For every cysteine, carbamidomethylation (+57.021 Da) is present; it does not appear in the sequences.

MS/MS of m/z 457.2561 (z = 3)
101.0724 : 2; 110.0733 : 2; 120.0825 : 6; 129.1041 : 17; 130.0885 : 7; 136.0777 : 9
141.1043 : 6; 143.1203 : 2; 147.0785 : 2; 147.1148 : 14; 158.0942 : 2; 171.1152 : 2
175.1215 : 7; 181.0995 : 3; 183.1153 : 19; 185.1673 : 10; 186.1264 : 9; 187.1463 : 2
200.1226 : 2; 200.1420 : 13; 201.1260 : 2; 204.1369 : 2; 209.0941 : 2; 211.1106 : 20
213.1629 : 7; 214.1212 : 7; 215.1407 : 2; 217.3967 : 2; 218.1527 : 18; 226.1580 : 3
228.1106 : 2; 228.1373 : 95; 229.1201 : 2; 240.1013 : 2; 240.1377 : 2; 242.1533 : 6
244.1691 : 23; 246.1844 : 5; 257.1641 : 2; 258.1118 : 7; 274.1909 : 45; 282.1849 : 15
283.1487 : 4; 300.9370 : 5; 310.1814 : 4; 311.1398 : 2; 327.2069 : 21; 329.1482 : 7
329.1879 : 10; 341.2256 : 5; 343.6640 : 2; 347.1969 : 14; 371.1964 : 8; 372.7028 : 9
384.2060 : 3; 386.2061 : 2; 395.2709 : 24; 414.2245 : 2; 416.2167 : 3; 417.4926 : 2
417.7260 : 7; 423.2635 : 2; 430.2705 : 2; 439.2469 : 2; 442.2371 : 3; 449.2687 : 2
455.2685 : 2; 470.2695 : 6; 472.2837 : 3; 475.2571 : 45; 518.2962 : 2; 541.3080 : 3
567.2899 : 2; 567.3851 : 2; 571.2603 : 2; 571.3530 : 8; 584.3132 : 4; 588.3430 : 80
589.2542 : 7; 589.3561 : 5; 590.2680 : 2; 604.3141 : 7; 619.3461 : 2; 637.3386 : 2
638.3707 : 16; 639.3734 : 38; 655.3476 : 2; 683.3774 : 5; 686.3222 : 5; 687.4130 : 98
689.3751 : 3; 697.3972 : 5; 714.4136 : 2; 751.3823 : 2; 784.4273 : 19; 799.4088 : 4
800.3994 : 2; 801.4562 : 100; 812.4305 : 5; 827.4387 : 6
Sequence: SSNKGDPIVLDPK
Posterior probability: 90%
Lower-ranked matches: nothing close
Modifications: none | Elemental formula: C59H100N16O21 | Cleavages seen: 5 of 12 | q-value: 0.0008 | Precursor neutral mass: 1368.746 Da | Order taken from the database: S1-P7, L10-D11
Explained peaks: 147.1148 = y1+ +K, 244.1691 = y2+ +P, 472.2837 = y4+ +LD, 571.3530 = y5+ +V, 686.3222 = b7+, 343.6640 = b7++, 799.4088 = b8+ +I, 129.1041 = y1-H2O+, 130.0885 = y1-NH3+, 226.1580 = y2-H2O+, 571.2603 = b6-H2O+, 147.0785 = a2+
Further peaks fit a co-eluting peptide: INVIQEAK, charge 2, m/z 457.77; its peaks: 218.1527 = y2+, 228.1373 = b2+, 327.2069 = b3+, 347.1969 = y3+, 475.2571 = y4+, 588.3430 = y5+, 687.4130 = y6+, 697.3972 = b6+, 801.4562 = y7+

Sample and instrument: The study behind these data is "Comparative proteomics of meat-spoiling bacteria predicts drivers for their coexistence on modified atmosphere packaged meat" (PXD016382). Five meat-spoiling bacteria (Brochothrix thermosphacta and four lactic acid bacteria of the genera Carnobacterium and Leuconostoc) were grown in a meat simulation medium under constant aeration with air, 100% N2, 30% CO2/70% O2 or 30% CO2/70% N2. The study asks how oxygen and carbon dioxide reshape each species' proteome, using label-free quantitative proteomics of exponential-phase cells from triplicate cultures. Sample conditions: material: bacterial cells; medium: meat simulation medium; time: exponential growth phase. Enzyme used for proteolysis: trypsin. Instrument and fragmentation method: Q Exactive HF-X, HCD.